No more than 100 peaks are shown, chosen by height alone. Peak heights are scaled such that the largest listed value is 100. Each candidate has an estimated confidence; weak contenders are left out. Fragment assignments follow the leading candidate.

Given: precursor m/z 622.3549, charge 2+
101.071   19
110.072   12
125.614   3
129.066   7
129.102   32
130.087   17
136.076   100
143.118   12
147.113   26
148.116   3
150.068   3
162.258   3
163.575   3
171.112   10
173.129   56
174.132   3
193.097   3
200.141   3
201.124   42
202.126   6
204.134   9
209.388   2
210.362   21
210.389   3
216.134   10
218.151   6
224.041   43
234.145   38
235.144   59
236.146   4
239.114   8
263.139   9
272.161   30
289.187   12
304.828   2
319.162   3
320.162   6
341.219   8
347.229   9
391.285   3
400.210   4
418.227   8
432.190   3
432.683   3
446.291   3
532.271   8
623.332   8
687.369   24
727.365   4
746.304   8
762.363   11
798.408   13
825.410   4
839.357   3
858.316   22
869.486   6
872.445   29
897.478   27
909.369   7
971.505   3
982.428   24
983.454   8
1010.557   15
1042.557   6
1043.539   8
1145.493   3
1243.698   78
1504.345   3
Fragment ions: 147.113 y1, 234.145 y2, 347.229 y3, 446.291 y4, 727.365 b6, 798.408 b7, 897.478 b8, 1010.557 b9, 129.102 y1-H2O, 130.087 y1-NH3, 216.134 y2-H2O, 869.486 a8, 1243.698 p, 101.071 imm Q, 148.116 y1+i
Match: RQAELEAVISK
Estimated probability: 0.99
Chemical formula: C53H94N16O18 | Precursor mass error: +1.6 ppm | Share of listed intensity explained: 30% | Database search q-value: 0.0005 | Taxon: Bacillus subtilis | Measured neutral mass: 1242.695 Da | Residues whose order the peaks leave open: R1-E6

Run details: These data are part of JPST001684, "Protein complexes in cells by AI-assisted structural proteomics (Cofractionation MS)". Source organism: Bacillus subtilis subsp. subtilis str. 168. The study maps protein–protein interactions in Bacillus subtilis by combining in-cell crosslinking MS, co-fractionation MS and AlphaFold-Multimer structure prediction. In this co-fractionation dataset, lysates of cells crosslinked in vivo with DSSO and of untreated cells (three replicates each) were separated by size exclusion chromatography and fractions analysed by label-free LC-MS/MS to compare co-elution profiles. Conditions of this sample: strain: 168. Peptides were generated by digestion with trypsin. Source instrument: Q Exactive.